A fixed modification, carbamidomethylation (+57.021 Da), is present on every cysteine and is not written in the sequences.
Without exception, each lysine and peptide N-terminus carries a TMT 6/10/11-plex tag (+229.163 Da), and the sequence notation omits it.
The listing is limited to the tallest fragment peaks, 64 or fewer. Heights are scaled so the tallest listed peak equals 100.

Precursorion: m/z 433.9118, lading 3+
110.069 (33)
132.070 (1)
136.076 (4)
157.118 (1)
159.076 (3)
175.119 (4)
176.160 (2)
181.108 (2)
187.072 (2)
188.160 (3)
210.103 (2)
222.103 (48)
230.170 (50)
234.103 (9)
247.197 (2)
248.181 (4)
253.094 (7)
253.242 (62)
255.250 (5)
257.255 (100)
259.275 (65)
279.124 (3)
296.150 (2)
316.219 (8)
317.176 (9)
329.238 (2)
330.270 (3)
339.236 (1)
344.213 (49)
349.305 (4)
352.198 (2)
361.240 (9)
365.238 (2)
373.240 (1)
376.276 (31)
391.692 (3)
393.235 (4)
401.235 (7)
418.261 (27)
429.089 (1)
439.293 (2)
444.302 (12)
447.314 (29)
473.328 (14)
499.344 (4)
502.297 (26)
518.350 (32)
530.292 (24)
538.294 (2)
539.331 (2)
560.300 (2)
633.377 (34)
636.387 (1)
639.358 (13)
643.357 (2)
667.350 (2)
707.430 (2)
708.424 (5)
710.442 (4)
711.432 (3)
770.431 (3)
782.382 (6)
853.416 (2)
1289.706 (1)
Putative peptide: NWHDAAK, probability 0.99
Modified residues: only the fixed ones; Share of listed intensity explained: 39%; Bond coverage: 6 of 6; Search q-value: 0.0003; Residues whose order the peaks leave open: none
Peak labels:
230.170  intact tag
344.213  b1
633.377  y4
518.350  y3
376.276  y1
447.314  y2
502.297  a2
530.292  b2
639.358  a3
316.219  a1
782.382  b4
770.431  y5
391.692  b4++
667.350  b3
853.416  b5

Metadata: Sample source (organism): Mytilus galloprovincialis. Sample conditions: run type: fraction series; material: gills; mixed conditions: control, solvent control (acetone) and TDCPP 10 µg/L at 7 and 28 days; extract: high pH reversed-phase peptide fraction; fraction: fraction 5. The digest was prepared with trypsin. Data acquired on LTQ Orbitrap Elite.